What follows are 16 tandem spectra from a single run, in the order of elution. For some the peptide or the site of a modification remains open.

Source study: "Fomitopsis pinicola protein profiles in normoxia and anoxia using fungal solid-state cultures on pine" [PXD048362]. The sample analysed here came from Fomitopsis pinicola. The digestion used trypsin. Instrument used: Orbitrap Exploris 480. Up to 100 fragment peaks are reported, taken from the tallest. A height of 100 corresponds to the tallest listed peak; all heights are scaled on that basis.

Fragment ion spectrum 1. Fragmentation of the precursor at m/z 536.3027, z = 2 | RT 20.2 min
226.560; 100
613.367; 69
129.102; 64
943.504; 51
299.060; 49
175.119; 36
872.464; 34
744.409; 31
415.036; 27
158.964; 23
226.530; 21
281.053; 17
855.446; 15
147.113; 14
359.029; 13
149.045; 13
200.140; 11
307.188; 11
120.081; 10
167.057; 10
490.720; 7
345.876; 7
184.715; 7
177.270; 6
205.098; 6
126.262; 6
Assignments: [(613.37, "y5"), (943.50, "y8"), (175.12, "y1"), (872.46, "y7"), (744.41, "y6"), (855.45, "y7-NH3"), (200.14, "b2"), (307.19, "y5^2")]
Proposed peptide: KAQMPIVER (prob. 0.99)
Modified residues: none | Cleavages seen: 5 of 8 | Stretches of unproven order: P5-E8

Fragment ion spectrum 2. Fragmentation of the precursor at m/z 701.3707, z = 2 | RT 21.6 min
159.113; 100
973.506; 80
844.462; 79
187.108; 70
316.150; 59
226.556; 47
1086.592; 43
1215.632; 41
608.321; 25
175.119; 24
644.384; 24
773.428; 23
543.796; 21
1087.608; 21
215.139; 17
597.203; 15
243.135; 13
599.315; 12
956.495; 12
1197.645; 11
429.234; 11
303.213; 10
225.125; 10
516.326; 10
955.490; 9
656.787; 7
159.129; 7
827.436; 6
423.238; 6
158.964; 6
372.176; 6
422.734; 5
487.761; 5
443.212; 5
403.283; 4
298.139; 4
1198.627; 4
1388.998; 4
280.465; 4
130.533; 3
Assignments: [(159.11, "a2"), (973.51, "y8"), (844.46, "y7"), (187.11, "b2"), (316.15, "b3"), (1086.59, "y9"), (1215.63, "y10"), (608.32, "y10^2"), (175.12, "y1"), (644.38, "y5"), (773.43, "y6"), (543.80, "y9^2"), (215.14, "int EL-CO"), (243.14, "int EL"), (599.32, "y10-H2O^2"), (429.23, "b4"), (303.21, "y2"), (225.13, "int EL-H2O"), (516.33, "y4"), (955.49, "y8-H2O"), (827.44, "y7-NH3"), (372.18, "int ELE"), (422.73, "y7^2"), (443.21, "int ELEA"), (298.14, "b3-H2O")]
Proposed peptide: SVELEAEQNVKR (prob. 0.99)
Modified residues: none | Cleavages seen: 9 of 11 | Source protein: Beta-mannosidase B (FOMPIDRAFT_49536, S8EJV5) | Position in protein: 422-433 | Stretches of unproven order: S1-V2, N9-V10

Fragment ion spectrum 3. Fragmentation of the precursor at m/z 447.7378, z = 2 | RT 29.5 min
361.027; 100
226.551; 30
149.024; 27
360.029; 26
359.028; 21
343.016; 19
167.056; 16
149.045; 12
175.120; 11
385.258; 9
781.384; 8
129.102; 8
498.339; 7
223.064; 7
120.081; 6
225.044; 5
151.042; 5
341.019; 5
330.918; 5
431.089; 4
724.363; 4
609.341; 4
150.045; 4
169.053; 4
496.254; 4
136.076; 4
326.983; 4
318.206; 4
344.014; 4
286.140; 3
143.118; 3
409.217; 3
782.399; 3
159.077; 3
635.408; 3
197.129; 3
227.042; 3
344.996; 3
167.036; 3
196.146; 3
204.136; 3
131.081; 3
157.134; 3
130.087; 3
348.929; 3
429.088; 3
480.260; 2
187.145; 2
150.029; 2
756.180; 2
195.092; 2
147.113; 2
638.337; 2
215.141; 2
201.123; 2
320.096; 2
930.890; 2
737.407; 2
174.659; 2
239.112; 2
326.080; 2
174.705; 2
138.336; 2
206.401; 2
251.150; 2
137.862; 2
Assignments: [(175.12, "y1"), (781.38, "y7"), (724.36, "y6"), (609.34, "y5"), (496.25, "y4"), (136.08, "Y immonium"), (286.14, "b3"), (143.12, "a2"), (409.22, "y3")]
Proposed peptide: LGDISYAR (prob. 0.90)
Modified residues: none | Cleavages seen: 6 of 7 | Source protein: Flavin reductase like domain-containing protein (FOMPIDRAFT_1036692, S8E783) | Position in protein: 231-238 | Stretches of unproven order: Y6-A7

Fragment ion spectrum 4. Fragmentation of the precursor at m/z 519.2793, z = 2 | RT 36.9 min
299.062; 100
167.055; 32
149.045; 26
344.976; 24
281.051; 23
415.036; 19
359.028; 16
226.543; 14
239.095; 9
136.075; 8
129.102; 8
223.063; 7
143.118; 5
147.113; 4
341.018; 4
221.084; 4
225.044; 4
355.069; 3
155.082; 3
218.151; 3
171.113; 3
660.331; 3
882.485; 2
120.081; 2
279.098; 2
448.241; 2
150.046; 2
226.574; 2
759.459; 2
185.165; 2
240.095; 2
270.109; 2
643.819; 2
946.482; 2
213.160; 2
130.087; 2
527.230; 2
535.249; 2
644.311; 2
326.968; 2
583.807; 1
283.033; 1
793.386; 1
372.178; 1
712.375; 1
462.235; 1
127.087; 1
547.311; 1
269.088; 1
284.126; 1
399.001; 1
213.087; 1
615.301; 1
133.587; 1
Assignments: [(136.08, "Y immonium"), (129.10, "y1-H2O"), (147.11, "y1"), (218.15, "y2"), (279.10, "b2"), (448.24, "y4"), (759.46, "y7"), (130.09, "y1-NH3"), (547.31, "y5")]
Proposed peptide: YDVIVTEAK (prob. 0.90)
Modified residues: none | Cleavages seen: 5 of 8 | Source protein: Transcription regulator (FOMPIDRAFT_38562, S8FH70) | Position in protein: 913-921 | Stretches of unproven order: Y1-D2, V3-I4, T6-E7

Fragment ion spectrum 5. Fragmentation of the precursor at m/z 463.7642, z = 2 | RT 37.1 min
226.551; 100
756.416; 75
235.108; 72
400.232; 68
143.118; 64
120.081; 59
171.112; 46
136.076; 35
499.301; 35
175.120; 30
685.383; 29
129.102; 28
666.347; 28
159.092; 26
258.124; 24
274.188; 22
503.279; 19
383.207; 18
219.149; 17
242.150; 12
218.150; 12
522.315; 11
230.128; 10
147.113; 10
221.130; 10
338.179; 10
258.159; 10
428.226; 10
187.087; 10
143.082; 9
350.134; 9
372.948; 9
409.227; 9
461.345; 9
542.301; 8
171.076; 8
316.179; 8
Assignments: [(756.42, "y6"), (400.23, "y3"), (143.12, "a2"), (171.11, "b2"), (499.30, "y4"), (175.12, "y1"), (685.38, "y5"), (159.09, "W immonium"), (258.12, "int AW"), (383.21, "y3-NH3"), (242.15, "b3"), (230.13, "int AW-CO"), (428.23, "b4")]
Proposed peptide: AVAWVPQR (prob. 0.99)
Modified residues: none | Cleavages seen: 5 of 7 | Stretches of unproven order: A1-V2, P6-Q7

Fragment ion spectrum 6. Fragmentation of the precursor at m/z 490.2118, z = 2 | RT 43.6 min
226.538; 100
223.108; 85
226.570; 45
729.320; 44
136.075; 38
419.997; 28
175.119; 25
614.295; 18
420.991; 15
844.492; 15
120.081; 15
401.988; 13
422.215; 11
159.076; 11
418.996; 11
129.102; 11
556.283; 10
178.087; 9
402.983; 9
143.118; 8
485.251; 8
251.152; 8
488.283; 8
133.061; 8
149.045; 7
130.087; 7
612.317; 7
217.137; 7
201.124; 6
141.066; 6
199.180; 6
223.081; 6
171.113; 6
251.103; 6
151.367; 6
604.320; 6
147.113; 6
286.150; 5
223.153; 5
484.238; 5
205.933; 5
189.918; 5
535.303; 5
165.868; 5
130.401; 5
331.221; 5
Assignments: [(223.11, "a2"), (729.32, "y5"), (136.08, "Y immonium"), (175.12, "y1"), (614.30, "y4"), (120.08, "F immonium"), (485.25, "y3"), (251.10, "b2")]
Proposed peptide: SYDEYFR (prob. 0.95)
Modified residues: none | Cleavages seen: 4 of 6 | Stretches of unproven order: S1-Y2, Y5-F6

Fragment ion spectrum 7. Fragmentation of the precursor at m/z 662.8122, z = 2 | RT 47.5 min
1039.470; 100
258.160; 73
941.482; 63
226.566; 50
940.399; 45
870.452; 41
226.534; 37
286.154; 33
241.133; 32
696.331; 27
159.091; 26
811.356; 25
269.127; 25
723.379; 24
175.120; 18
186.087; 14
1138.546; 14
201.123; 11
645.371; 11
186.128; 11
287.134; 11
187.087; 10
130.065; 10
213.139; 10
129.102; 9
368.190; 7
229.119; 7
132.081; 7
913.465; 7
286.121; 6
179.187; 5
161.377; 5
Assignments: [(1039.47, "y9"), (258.16, "a2"), (940.40, "y8"), (286.15, "b2"), (696.33, "y6"), (159.09, "W immonium"), (811.36, "y7"), (175.12, "y1"), (1138.55, "y10"), (201.12, "int VE-CO"), (229.12, "int VE")]
Proposed peptide: WVVEDGEYTAR (prob. 0.99)
Modified residues: none | Cleavages seen: 6 of 10 | Source protein: beta-glucosidase (FOMPIDRAFT_80649, S8DU32) | Position in protein: 825-835 | Stretches of unproven order: G6-A10

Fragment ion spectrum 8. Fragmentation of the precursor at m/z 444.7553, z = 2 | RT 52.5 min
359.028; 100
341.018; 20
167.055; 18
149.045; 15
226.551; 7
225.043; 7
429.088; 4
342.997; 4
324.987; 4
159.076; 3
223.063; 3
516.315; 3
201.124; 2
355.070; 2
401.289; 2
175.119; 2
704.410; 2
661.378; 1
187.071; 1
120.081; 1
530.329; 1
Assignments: [(159.08, "a2"), (187.07, "b2")]
Proposed peptide: DAELSLIK (prob. 0.60)

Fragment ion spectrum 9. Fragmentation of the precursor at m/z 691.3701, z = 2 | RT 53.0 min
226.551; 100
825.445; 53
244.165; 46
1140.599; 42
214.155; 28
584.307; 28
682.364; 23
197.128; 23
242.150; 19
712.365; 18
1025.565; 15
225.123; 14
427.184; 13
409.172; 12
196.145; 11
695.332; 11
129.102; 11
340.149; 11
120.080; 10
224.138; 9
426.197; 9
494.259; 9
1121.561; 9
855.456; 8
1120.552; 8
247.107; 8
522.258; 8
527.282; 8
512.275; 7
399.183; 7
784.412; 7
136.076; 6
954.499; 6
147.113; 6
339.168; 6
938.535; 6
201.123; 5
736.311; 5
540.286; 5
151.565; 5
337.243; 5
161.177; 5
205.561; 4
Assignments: [(825.45, "y8"), (244.17, "y2"), (1140.60, "y11"), (214.16, "a2"), (584.31, "y6"), (682.36, "p-H2O^2"), (242.15, "b2"), (712.37, "y7"), (1025.57, "y10"), (225.12, "b2-NH3"), (427.18, "b4-NH3"), (695.33, "y7-NH3"), (129.10, "y1-H2O"), (340.15, "b3-NH3"), (224.14, "b2-H2O"), (426.20, "b4-H2O"), (1121.56, "b11-H2O 13C"), (855.46, "b8"), (1120.55, "b11-H2O"), (527.28, "y5"), (147.11, "y1"), (339.17, "b3-H2O"), (938.54, "y9"), (201.12, "int SI")]
Proposed peptide: QLDSILQGGPEPK (prob. 0.99)
Modified residues: none | Cleavages seen: 9 of 12 | Source protein: DIS3-like exonuclease 2 (FOMPIDRAFT_49092, S8G070) | Position in protein: 893-905 | Stretches of unproven order: Q1-L2, G9-E11

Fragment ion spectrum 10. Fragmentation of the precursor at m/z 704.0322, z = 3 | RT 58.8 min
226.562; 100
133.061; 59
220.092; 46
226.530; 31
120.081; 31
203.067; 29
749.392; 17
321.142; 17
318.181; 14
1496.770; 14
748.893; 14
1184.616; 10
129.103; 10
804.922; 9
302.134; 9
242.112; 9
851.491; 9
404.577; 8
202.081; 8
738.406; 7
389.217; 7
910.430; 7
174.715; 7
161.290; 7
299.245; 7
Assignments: [(120.08, "F immonium"), (749.39, "y14^2 13C"), (1496.77, "y14"), (748.89, "y14^2"), (1184.62, "y11"), (129.10, "y1-H2O"), (302.13, "b3"), (851.49, "y8"), (738.41, "y7")]
Proposed peptide: VSDLAQPSQGEFLFASTGKK (prob. 0.90)
Modified residues: none | Cleavages seen: 5 of 19 | Source protein: Tricalbin (FOMPIDRAFT_1157566, S8G238) | Position in protein: 820-839 | Stretches of unproven order: V1-D3, L4-Q6, P7-Q9, G10-F12, F14-K20

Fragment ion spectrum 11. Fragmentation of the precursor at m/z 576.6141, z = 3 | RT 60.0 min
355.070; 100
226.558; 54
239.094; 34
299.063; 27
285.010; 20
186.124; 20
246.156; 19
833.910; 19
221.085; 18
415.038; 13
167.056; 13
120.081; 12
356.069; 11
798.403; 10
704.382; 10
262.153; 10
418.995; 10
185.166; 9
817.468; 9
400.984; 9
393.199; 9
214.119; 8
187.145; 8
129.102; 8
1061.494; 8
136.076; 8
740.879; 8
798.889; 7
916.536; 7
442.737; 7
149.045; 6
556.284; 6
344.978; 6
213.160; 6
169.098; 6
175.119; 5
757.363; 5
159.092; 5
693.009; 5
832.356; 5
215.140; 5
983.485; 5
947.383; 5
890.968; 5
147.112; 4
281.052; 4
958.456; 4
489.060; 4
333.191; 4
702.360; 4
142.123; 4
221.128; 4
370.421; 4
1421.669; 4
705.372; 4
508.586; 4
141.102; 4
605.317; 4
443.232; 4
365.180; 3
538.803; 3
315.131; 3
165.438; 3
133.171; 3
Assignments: [(120.08, "F immonium"), (262.15, "y2"), (187.15, "a2"), (1061.49, "y8"), (136.08, "Y immonium"), (798.89, "y13-H2O^2"), (175.12, "y1"), (757.36, "y12^2"), (832.36, "y6"), (215.14, "b2")]
Proposed peptide: LTFGTFTKYEYDSR (prob. 0.90)
Modified residues: none | Cleavages seen: 5 of 13 | Source protein: Peptidase S8/S53 domain-containing protein (FOMPIDRAFT_1022793, S8EBS2) | Position in protein: 164-177 | Stretches of unproven order: L1-T2, F3-F6, T7-K8, Y9-D12

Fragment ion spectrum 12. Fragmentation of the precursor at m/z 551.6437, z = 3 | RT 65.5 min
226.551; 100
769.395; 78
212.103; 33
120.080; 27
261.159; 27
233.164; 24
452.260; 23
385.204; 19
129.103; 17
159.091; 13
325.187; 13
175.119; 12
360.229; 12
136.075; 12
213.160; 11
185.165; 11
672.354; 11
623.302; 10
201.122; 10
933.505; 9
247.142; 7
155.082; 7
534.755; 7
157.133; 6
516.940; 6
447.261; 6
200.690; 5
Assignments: [(769.40, "y7"), (212.10, "int PN"), (120.08, "F immonium"), (261.16, "b2"), (233.16, "a2"), (452.26, "y4"), (385.20, "y7^2"), (129.10, "y1-H2O"), (325.19, "int PNI"), (360.23, "b3"), (136.08, "Y immonium"), (213.16, "int VI"), (185.17, "int VI-CO"), (672.35, "y6"), (201.12, "y2-NH3"), (247.14, "int FV"), (155.08, "int PG"), (447.26, "int FVIS")]
Proposed peptide: IFVISPNIPGYPHAK (prob. 0.90)
Modified residues: none | Cleavages seen: 5 of 14 | Source protein: Dienelactone hydrolase domain-containing protein (FOMPIDRAFT_154233, S8FST8) | Position in protein: 23-37 | Stretches of unproven order: I1-F2, I4-I8, G10-Y11, P12-K15

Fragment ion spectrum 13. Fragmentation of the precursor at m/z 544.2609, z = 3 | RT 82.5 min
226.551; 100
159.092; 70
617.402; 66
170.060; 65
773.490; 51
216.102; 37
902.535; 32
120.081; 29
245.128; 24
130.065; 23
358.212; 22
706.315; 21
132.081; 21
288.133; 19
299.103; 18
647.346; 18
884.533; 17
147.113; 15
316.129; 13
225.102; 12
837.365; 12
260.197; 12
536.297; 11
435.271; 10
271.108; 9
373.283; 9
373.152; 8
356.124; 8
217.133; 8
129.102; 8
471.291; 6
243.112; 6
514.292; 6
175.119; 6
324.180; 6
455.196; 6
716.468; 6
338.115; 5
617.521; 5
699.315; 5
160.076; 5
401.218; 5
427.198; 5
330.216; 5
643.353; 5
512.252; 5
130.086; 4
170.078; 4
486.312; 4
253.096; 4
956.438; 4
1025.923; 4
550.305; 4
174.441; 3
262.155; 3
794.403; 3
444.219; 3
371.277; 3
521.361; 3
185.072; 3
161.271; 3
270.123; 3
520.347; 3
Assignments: [(120.08, "F immonium"), (706.32, "b6"), (647.35, "y5"), (837.37, "b7"), (435.27, "y3"), (175.12, "y1"), (324.18, "y5^2"), (550.31, "y4")]
Proposed peptide: GRYDVDMFPDFLR (prob. 0.90)
Modified residues: none | Cleavages seen: 6 of 12 | Source protein: FACT complex subunit POB3 (FOMPIDRAFT_1128358, S8E236) | Position in protein: 233-245 | Stretches of unproven order: G1-D6, F11-L12
Likely also present: WEGVPFILK/2 at m/z 544.81, with y1 147.11, y2 260.20, b2 316.13, b3 373.15, y3 373.28, y4 520.35, y5 617.40, y6 716.47, y7 773.49, y8 902.54

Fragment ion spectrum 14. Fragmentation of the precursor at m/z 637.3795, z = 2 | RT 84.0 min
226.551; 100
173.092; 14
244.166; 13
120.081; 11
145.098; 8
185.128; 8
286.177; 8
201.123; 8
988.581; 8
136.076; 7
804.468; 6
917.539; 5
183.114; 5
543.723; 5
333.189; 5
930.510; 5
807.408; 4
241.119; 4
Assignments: [(173.09, "b2"), (244.17, "y2"), (120.08, "F immonium"), (145.10, "a2"), (286.18, "b3"), (988.58, "y10"), (804.47, "y8"), (917.54, "y9")]
Proposed peptide: TALALSLFGGVPK (prob. 0.90)
Modified residues: none | Cleavages seen: 5 of 12 | Stretches of unproven order: T1-A2, S6-V11, P12-K13

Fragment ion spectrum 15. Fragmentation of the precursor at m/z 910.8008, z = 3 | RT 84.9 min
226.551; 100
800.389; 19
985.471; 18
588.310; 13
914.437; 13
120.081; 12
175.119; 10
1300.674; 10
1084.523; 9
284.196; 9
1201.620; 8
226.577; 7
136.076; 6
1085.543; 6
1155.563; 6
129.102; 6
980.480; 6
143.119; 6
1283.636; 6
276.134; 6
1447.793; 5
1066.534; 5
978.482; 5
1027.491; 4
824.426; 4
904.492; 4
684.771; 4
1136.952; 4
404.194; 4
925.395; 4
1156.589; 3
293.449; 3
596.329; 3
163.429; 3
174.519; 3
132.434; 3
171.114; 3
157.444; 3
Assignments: [(800.39, "y7"), (985.47, "y9"), (588.31, "y5"), (914.44, "y8"), (120.08, "F immonium"), (175.12, "y1"), (1300.67, "b13"), (1084.52, "y10"), (284.20, "b3"), (1201.62, "b12"), (1155.56, "y11"), (143.12, "a2"), (1283.64, "y12"), (276.13, "int FQ"), (1066.53, "y20^2"), (904.49, "b9"), (404.19, "y3"), (171.11, "b2")]
Proposed peptide: GLIVTDPHAPEAVFQAVANPDAINDR (prob. 0.99)
Modified residues: none | Cleavages seen: 15 of 25 | Source protein: Heme peroxidase (FOMPIDRAFT_1052690, S8DVE2) | Position in protein: 76-101 | Stretches of unproven order: G1-L2, V4-D6, P7-A9, P10-A12, P20-D21, A22-I23, N24-D25

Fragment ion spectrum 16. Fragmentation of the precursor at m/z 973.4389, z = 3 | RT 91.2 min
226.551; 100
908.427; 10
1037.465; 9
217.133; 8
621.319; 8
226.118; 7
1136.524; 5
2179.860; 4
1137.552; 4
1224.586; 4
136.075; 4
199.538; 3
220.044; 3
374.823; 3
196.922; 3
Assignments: [(908.43, "y8"), (1037.47, "y9"), (621.32, "y5"), (1136.52, "y10"), (136.08, "Y immonium")]
Proposed peptide: ASPFPEDDKMWTDVYVEGTEPAFMR (prob. 0.60)